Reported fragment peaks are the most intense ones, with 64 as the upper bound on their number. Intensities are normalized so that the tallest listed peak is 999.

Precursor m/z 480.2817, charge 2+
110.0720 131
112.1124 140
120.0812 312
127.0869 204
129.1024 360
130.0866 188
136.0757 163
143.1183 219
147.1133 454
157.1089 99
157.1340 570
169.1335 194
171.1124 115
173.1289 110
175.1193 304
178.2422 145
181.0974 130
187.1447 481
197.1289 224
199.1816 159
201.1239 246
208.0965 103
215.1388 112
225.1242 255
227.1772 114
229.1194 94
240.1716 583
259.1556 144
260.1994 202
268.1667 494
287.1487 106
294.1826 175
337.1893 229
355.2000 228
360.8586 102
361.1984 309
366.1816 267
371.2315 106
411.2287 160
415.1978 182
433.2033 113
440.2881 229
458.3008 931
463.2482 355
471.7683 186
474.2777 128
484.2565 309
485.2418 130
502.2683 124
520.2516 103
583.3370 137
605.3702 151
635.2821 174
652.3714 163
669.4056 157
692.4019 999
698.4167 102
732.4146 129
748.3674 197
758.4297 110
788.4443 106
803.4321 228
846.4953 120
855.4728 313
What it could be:
1. (+26.02)-IQSFPTIK (0.90)
Share of listed intensity explained: 52%; Backbone bonds with an ion: 5 of 7; Organism: Caenorhabditis elegans; Precursor neutral mass: 958.549 Da; Residues whose order the peaks leave open: I1-Q2, P5-T6
Annotated peaks:
| m/z | ion |
|---|---|
| 692.4019 | y6 |
| 458.3008 | y4 |
| 240.1716 | a2 |
| 268.1667 | b2 |
| 187.1447 | internal TI-28 |
| 147.1133 | y1 |
| 129.1024 | y1-18 |
| 120.0812 | immonium F |
| 484.2565 | b4-18 |
| 440.2881 | y4-18 |
| 337.1893 | b3-18 |
| 355.2000 | b3 |
| 803.4321 | y7-17 |
| 197.1289 | internal TI-18 |
| 260.1994 | y2 |
| 130.0866 | y1-17 |
| 471.7683 | prec-17^2+ |
| 294.1826 | y5-18^2+ |
| 605.3702 | y5 |
| 112.1124 | a1 |
| 485.2418 | b4-17 |
| 474.2777 | a4 |
| 502.2683 | b4 |
| 215.1388 | internal TI |

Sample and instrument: Sample from Caenorhabditis elegans. Conditions of this sample: material: whole body; genotype: wild type; treatment: Escherichia coli OP50 (control); time: 12 h post L4 (young adult); medium: peptone-free medium plates. The proteins underwent trypsin digestion. Acquired on Orbitrap Fusion Lumos with HCD.